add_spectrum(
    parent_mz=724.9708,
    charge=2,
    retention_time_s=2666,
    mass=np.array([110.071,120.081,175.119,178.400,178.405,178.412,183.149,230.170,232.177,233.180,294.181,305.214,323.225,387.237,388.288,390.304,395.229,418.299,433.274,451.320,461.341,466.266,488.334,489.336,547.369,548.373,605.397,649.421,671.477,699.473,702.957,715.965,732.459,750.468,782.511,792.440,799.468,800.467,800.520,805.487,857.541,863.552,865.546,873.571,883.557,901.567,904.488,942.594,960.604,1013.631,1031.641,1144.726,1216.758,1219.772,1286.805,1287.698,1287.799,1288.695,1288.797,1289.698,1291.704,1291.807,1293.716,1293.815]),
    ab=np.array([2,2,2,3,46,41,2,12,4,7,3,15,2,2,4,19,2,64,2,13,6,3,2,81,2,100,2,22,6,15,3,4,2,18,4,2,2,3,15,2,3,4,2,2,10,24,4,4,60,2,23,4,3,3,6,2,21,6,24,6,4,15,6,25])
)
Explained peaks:
mz,ion
451.32,y(1) +K[+304.2071]
548.37,y(2) +P
649.42,y(3) +T
750.47,y(4) +T
863.55,y(5) +L
960.60,y(6) +P
1031.64,y(7) +A
418.30,b(1) +[+304.2071]-L
489.34,b(2) +A
699.47,b(4) +PL
800.52,b(5) +T
901.57,b(6) +T
732.46,y(4)-H2O
942.59,y(6)-H2O
1013.63,y(7)-H2O
782.51,b(5)-H2O
883.56,b(6)-H2O
390.30,a(1)
461.34,a(2)
671.48,a(4)
873.57,a(6)
715.97,parent-H2O++
305.21,whole tag
Candidates:
* [+304.2071]-LAPLTTPK[+304.2071], 99%
Calculated monoisotopic mass: 1447.9259 Da; Bonds covered: 7 of 7; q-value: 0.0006; Protein match: Specifically androgen-regulated gene protein (SARG, Q9BW04); Residues: 290-297; Taxon: Homo sapiens; Neutral mass: 1447.927 Da

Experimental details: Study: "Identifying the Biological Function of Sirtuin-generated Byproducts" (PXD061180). The material is from Homo sapiens. Proteolytic enzyme: trypsin. Mass spectrometer: Orbitrap Fusion Lumos. Fragmentation method: HCD.